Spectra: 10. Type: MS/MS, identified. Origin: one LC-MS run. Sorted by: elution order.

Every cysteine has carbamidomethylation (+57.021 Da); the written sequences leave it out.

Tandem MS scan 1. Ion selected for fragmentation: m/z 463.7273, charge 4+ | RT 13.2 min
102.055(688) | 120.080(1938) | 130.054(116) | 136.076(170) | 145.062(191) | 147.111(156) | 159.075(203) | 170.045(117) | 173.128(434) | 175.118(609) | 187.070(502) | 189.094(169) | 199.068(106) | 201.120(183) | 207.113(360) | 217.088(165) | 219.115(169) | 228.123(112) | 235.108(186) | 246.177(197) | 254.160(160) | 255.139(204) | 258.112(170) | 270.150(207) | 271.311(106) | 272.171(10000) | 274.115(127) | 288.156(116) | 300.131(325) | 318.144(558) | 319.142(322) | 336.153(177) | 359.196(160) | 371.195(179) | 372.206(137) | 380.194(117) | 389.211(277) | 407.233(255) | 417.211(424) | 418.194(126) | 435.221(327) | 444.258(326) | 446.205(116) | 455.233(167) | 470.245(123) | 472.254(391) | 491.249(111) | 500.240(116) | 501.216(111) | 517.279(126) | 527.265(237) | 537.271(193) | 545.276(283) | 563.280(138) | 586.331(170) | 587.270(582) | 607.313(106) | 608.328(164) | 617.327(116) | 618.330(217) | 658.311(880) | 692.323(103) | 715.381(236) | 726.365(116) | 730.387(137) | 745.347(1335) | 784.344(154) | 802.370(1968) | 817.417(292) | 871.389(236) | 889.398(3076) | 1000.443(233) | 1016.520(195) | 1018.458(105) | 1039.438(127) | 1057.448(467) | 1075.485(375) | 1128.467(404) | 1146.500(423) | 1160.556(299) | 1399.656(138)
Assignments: 272.171 y2, 120.080 Imm-F, 102.055 Imm-E, 175.118 y1, 318.144 b3-H2O, 187.070 GE internal, 173.128 TV-CO internal, 417.211 b4-H2O, 207.113 a2, 435.221 b4, 1160.556 y11, 545.276 b6-H2O, 159.075 SA internal, 1016.520 y9, 537.271 y10++, 235.108 b2, 201.120 TV internal, 336.153 b3, 254.160 y2-H2O, 563.280 b6, 1399.656 y14-H2O, 372.206 y6++, 288.156 STV internal, 500.240 y9-NH3++, 692.323 b7
Peptide: FSTVAGESGSADTVRDPR
Posterior probability: 0.99
Alternatives: nothing close
Error: +2.3 ppm | Matched intensity: 51% | Bonds covered: 10 of 17

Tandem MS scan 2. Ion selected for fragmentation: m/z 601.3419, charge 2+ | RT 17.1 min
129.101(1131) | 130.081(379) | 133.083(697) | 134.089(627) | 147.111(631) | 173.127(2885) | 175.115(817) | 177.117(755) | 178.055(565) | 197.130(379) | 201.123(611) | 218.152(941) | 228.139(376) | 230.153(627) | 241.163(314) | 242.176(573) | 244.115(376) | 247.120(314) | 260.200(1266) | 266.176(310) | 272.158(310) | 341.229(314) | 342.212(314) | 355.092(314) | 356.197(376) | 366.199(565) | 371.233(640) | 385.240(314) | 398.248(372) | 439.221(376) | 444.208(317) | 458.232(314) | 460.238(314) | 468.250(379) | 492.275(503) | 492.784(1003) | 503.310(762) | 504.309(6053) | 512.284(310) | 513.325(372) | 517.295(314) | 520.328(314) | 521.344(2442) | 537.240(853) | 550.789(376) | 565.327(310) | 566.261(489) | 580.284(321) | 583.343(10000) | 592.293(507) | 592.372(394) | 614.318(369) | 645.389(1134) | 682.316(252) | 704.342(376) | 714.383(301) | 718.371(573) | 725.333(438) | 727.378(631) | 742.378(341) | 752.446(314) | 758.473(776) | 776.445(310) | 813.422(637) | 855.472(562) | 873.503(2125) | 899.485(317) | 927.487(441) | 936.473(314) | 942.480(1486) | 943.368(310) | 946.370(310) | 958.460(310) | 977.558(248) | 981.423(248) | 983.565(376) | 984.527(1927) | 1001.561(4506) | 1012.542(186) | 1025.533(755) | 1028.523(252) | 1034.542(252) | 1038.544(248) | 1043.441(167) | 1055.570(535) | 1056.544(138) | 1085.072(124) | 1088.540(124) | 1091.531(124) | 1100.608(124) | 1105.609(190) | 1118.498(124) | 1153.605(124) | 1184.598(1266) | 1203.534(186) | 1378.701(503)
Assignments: 1001.561 y8, 173.127 a2, 873.503 y7, 984.527 y8-NH3, 942.480 b8, 260.200 y2, 645.389 y5, 129.101 y1-H2O, 758.473 y6, 371.233 y3-H2O, 147.111 y1, 201.123 b2, 1055.570 b9, 492.275 y8-H2O++, 444.208 b4, 517.295 y4, 1038.544 b9-NH3
Peptide: TVQDLKQEIK
Posterior probability: 0.99
Alternatives: nothing close
Error: -1.8 ppm | Matched intensity: 30% | Bonds covered: 7 of 9 | Organism: Homo sapiens

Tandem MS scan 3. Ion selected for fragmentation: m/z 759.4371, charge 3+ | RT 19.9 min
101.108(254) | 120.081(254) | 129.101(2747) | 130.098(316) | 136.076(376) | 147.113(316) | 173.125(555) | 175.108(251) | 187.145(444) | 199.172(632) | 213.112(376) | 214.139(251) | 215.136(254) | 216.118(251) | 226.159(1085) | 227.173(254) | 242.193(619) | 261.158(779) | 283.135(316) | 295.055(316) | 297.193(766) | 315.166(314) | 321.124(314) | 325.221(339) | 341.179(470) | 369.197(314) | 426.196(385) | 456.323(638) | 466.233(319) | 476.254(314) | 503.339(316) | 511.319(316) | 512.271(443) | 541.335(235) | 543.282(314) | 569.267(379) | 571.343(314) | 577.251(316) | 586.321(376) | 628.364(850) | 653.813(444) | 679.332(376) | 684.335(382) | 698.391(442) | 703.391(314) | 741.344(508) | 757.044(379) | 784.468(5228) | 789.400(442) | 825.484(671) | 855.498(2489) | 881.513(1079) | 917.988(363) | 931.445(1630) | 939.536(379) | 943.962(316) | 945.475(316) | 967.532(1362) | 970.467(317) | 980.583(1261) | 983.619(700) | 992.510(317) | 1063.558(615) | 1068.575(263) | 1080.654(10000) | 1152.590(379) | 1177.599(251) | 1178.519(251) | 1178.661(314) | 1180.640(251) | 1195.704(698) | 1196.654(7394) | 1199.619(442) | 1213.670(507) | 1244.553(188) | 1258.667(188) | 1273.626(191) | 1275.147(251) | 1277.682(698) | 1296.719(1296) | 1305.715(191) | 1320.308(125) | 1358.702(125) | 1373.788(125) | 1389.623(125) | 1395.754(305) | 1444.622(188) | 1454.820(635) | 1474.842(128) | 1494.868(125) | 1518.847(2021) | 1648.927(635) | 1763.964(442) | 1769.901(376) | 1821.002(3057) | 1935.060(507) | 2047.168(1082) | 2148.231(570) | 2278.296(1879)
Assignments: 1080.654 y10, 1196.654 b12, 784.468 y7, 1821.002 y18, 855.498 y8, 967.532 y19++, 1296.719 y12, 980.583 b10, 2047.168 y20, 881.513 b9, 628.364 b6, 297.193 PKA internal, 983.619 y9, 456.323 b4, 1648.927 y16, 2148.231 y21, 512.271 PVVTD internal, 698.391 y13++, 1763.964 y17, 325.221 b3-H2O, 1178.661 b12-H2O, 101.108 a1, 1474.842 b15-H2O, 1494.868 y14
Peptide: KTLLGDGPVVTDPKAPNVVVTR
Posterior probability: 0.99
Alternatives: nothing close
Error: -0.2 ppm | Matched intensity: 54% | Bonds covered: 13 of 21 | Organism: Homo sapiens

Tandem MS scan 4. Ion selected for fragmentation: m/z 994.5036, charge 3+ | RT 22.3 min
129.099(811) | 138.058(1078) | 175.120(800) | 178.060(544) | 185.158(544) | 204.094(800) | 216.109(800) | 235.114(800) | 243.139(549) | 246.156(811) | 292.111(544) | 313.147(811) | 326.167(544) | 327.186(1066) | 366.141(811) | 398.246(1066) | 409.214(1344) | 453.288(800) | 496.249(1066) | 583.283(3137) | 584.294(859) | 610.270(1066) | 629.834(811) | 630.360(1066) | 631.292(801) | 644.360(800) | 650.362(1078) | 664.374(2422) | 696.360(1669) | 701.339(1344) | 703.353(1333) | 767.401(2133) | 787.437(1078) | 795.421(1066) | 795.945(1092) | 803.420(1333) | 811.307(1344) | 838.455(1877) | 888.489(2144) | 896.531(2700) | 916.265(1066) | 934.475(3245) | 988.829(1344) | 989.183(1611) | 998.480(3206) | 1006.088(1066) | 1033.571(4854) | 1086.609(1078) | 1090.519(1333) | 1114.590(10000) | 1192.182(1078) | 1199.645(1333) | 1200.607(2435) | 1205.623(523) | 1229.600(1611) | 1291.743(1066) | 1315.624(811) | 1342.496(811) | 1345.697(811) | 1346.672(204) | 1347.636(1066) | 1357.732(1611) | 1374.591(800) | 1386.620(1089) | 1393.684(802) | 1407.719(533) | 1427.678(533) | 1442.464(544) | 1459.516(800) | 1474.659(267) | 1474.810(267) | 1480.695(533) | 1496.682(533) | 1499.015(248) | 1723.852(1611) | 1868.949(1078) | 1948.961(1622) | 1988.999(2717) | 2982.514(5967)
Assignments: 1114.590 y11, 1033.571 b9, 934.475 b16++, 896.531 b8, 888.489 y9, 1948.961 y18, 1229.600 y12, 1723.852 y16, 988.829 p-NH3+++, 795.421 b14++, 1347.636 y25-H2O++, 246.156 y2, 1345.697 b12, 175.120 y1
Peptide: IRPLTSLDHPQSPFYDPEGGSITQVAR
Posterior probability: 0.90
Alternatives: nothing close
Error: -5.1 ppm | Matched intensity: 31% | Bonds covered: 10 of 26 | Organism: Homo sapiens

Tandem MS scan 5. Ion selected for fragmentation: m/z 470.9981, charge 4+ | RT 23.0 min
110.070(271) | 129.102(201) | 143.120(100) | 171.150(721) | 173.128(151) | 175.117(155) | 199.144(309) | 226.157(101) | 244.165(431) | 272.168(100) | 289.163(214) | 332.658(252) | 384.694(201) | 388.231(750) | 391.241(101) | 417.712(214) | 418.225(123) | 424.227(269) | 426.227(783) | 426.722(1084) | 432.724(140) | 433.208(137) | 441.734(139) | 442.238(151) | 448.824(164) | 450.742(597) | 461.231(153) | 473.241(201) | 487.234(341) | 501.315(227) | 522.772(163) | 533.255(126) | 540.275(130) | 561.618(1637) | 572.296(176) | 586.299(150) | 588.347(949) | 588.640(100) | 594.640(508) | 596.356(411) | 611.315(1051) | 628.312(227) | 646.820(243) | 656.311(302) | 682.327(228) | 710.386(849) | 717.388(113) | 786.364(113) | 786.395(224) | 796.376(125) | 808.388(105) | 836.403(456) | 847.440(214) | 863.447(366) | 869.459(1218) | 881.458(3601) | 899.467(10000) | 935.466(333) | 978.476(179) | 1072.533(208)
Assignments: 561.618 y14+++, 611.315 y5, 710.386 y6, 171.150 a2, 594.640 y15+++, 199.144 b2, 110.070 Imm-H, 424.227 y7++, 847.440 y7, 175.117 y1, 586.299 b10++, 540.275 y4
Peptide: VVIQRDEGHHVAYTTR
Posterior probability: 0.90
Alternatives: nothing close
Error: -1.1 ppm | Matched intensity: 19% | Bonds covered: 7 of 15 | Organism: Homo sapiens

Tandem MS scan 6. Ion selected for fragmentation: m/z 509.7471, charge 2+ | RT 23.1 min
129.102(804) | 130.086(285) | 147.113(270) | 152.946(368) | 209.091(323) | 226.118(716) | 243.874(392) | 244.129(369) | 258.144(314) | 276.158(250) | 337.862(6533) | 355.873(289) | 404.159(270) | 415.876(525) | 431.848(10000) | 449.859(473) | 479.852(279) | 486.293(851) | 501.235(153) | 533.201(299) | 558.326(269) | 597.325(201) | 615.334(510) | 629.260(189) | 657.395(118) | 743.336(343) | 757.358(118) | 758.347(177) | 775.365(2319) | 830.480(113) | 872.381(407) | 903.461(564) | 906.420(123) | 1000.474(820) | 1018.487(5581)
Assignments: 1018.487 p, 775.365 y6, 486.293 y4, 129.102 y1-H2O, 226.118 b2-H2O, 903.461 y7, 615.334 y5, 872.381 b7, 244.129 b2, 743.336 b6, 258.144 y2-H2O, 533.201 b4, 130.086 y1-NH3, 147.113 y1, 404.159 b3, 276.158 y2, 597.325 y5-H2O, 501.235 p-NH3++, 757.358 y6-H2O
Peptide: DKCEPLEK
Posterior probability: 0.99
Alternatives: nothing close
Error: -0.4 ppm | Matched intensity: 41% | Bonds covered: 6 of 7

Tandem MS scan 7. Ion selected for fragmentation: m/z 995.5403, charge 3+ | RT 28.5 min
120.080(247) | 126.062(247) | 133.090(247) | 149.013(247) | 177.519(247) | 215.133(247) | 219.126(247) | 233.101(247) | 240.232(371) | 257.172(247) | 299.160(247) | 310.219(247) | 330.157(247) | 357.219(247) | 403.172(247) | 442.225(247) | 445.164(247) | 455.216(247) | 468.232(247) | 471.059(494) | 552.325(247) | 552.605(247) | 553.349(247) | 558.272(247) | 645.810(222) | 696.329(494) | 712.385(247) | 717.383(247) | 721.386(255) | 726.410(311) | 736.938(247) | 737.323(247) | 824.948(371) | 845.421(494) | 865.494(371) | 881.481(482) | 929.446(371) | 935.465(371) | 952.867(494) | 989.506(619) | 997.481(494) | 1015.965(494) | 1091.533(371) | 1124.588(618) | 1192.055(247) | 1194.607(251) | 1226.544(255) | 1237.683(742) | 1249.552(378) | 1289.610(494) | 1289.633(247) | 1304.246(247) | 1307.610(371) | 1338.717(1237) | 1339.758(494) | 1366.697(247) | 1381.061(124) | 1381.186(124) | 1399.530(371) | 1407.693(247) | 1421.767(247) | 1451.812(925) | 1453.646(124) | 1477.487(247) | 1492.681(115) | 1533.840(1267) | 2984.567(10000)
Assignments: 1338.717 y11, 1451.812 y12, 1237.683 y10, 1124.588 y9, 696.329 b7, 881.481 y7, 935.465 b10, 1307.610 b14, 726.410 y12++, 468.232 b10++, 552.325 y4, 1289.633 b14-H2O, 645.810 b14-NH3++
Peptide: RGPGQAEAPAGVESILLTIKDDTIYLTR
Posterior probability: 0.90
Alternatives: nothing close
Error: +0.4 ppm | Matched intensity: 20% | Bonds covered: 9 of 27 | Organism: Homo sapiens

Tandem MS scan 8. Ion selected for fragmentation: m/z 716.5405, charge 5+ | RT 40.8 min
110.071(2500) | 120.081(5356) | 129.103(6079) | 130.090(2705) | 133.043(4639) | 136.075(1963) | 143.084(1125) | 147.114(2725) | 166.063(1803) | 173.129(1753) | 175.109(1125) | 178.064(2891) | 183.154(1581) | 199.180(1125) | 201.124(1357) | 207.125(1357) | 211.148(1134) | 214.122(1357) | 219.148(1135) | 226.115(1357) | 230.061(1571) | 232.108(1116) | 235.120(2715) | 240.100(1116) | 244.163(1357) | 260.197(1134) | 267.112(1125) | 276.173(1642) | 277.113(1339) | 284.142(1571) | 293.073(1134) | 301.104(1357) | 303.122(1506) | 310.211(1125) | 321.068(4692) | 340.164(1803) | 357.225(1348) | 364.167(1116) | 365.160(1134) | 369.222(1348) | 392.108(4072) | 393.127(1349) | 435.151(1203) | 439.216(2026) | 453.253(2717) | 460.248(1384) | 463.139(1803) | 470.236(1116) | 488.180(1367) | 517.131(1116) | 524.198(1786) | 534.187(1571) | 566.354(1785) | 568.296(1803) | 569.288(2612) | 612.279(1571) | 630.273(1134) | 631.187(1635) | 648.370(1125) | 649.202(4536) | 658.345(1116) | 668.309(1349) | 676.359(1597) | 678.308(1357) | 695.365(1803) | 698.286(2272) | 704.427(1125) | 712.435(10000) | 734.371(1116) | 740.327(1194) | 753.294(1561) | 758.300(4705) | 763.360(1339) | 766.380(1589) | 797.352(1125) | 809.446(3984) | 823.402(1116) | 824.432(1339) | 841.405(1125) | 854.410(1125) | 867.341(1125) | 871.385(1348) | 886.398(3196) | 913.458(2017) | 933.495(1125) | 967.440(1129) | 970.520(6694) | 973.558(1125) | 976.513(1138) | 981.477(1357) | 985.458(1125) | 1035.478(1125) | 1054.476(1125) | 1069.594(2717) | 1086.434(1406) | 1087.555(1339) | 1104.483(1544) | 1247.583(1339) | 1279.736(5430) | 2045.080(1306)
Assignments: 712.435 y6, 970.520 y8, 129.103 y1-H2O, 1279.736 y11, 120.081 Imm-F, 321.068 b2, 133.043 a1, 649.202 b6, 392.108 b3, 147.114 y1, 1069.594 y9, 110.071 Imm-H, 136.075 Imm-Y, 340.164 PQN internal, 463.139 b4, 568.296 PLVEE internal, 631.187 b6-H2O, 534.187 b5, 1086.434 b18++, 244.163 y4++, 2045.080 y17, 435.151 a4, 260.197 y2, 293.073 a2, 310.211 PLV internal, 704.427 y12++
Peptide: CCAAADPHECYAKVFDEFKPLVEEPQNLIK
Posterior probability: 0.90
Alternatives: nothing close
Error: -0.5 ppm | Matched intensity: 41% | Bonds covered: 14 of 29 | Organism: Homo sapiens

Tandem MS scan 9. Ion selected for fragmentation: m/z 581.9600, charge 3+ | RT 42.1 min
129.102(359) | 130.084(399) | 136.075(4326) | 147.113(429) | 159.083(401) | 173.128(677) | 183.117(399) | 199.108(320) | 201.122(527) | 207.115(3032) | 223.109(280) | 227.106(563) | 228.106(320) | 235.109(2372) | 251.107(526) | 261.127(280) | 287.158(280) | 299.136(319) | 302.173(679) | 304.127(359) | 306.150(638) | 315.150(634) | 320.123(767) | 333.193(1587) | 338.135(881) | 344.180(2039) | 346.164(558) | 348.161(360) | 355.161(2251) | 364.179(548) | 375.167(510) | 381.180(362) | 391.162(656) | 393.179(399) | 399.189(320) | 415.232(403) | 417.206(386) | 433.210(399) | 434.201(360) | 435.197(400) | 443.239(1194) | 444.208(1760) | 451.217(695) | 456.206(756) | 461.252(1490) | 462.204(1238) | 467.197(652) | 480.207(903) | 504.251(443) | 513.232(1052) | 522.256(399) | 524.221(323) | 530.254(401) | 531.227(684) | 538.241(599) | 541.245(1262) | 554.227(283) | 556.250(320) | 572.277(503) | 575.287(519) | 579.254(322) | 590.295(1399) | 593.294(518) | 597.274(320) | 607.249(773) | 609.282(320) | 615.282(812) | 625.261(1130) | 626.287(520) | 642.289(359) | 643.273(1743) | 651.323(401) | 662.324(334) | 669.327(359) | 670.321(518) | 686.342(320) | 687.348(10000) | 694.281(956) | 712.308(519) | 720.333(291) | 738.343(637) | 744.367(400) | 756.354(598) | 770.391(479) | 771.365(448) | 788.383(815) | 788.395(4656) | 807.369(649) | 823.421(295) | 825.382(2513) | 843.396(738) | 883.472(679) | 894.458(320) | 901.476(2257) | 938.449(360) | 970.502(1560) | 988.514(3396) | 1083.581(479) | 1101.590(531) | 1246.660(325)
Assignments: 687.348 y5, 788.395 y6, 136.075 Imm-Y, 988.514 y8, 207.115 a2, 825.382 b8-H2O, 235.109 b2, 901.476 y7, 355.161 PEQ internal, 344.180 y5++, 643.273 b6, 333.193 y2, 970.502 y8-H2O, 461.252 y3, 590.295 y4, 541.245 PEQW internal, 462.204 b5-H2O, 443.239 y3-H2O, 625.261 b6-H2O, 480.207 b5, 338.135 SSY internal, 615.282 a6, 320.123 SSY-H2O internal, 843.396 b8, 451.217 SSYL internal, 302.173 SLT internal, 883.472 y7-H2O, 173.128 LS-CO internal, 306.150 b3, 738.343 b7-H2O, 756.354 b7, 1101.590 y9, 201.122 LS internal, 670.321 y5-NH3, 375.167 b4-H2O, 770.391 y6-H2O, 1083.581 y9-H2O, 771.365 y6-NH3, 147.113 y1, 393.179 b4, 129.102 y1-H2O, 1246.660 y10-H2O, 199.108 TP internal
Peptide: YAASSYLSLTPEQWK
Posterior probability: 0.99
Alternatives: nothing close
Error: +3.8 ppm | Matched intensity: 70% | Bonds covered: 13 of 14

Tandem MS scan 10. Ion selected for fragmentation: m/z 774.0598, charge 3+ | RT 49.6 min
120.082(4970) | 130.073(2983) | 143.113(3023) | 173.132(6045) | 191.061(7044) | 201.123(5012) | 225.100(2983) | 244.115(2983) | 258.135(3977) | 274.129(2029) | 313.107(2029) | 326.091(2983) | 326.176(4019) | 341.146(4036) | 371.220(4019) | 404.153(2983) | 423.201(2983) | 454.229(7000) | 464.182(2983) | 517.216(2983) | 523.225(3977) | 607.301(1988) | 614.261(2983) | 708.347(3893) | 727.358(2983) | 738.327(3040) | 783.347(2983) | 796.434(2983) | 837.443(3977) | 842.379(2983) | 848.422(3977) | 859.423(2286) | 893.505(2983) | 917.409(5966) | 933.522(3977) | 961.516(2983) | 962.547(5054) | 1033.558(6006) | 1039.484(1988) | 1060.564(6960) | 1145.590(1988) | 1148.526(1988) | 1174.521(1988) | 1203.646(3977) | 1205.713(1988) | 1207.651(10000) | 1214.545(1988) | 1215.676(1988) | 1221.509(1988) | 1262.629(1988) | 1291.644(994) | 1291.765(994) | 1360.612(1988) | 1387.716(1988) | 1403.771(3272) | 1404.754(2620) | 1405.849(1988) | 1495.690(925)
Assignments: 1207.651 b11, 454.229 LPEN internal, 1060.564 b10, 917.409 y8, 201.123 b2, 120.082 Imm-F, 341.146 PEN internal, 848.422 b8, 933.522 a9, 1403.771 b13, 464.182 y4, 614.261 PIDQC internal, 961.516 b9
Peptide: SLGLPENHIVFPVPIDQCIDG
Posterior probability: 0.90
Alternatives: nothing close
Error: +0.3 ppm | Matched intensity: 33% | Bonds covered: 7 of 20 | Organism: Homo sapiens

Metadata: Species listed for the study: Homo sapiens and Trypanosoma cruzi cruzi. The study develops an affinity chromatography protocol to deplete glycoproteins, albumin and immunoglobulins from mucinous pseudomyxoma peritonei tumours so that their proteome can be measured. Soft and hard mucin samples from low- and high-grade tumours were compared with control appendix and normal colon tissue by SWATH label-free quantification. Digestion protease: trypsin. Mass spectrometer used: TripleTOF 6600.